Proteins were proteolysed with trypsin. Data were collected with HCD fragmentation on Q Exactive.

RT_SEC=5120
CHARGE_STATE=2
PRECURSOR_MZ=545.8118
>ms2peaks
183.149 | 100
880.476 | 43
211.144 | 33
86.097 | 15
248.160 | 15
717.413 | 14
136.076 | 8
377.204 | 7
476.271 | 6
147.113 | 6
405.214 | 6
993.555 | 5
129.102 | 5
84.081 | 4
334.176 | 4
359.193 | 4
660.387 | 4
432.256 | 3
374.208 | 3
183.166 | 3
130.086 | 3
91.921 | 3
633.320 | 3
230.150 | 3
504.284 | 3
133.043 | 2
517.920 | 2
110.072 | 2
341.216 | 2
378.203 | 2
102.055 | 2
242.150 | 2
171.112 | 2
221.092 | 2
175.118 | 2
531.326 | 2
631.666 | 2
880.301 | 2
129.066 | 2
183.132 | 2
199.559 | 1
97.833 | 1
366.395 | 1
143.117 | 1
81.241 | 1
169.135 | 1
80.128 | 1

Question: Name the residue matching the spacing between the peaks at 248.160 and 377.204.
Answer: gap=129.044; residue=glutamate (E); residue mass=129.043

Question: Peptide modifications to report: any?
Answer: No, none to report.

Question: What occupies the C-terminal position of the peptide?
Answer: Residue: lysine (K).

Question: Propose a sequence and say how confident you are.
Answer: PIYGLAVETK - almost certain, 99%

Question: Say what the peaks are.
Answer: a2+ = 183.149; y8+ = 880.476; b2+ = 211.144; L/I immonium = 86.097; y2+ = 248.160; y7+ = 717.413; Y immonium = 136.076; y3+ = 377.204; y4+ = 476.271; y1+ = 147.113; YGLA internal = 405.214; y9+ = 993.555; y1-H2O+ = 129.102; K-NH3 immonium = 84.081; IYG internal = 334.176; y3-H2O+ = 359.193; y6+ = 660.387; b3+ = 374.208; y1-NH3+ = 130.086; y2-H2O+ = 230.150; GLAV internal = 341.216; E immonium = 102.055; GLA internal = 242.150; GL internal = 171.112; YG internal = 221.092; GL-CO internal = 143.117

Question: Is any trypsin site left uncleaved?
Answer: No missed sites.

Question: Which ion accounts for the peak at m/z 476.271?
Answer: m/z 476.271 is due to y4+, that is, the last 4 residues (VETK), charge 1+.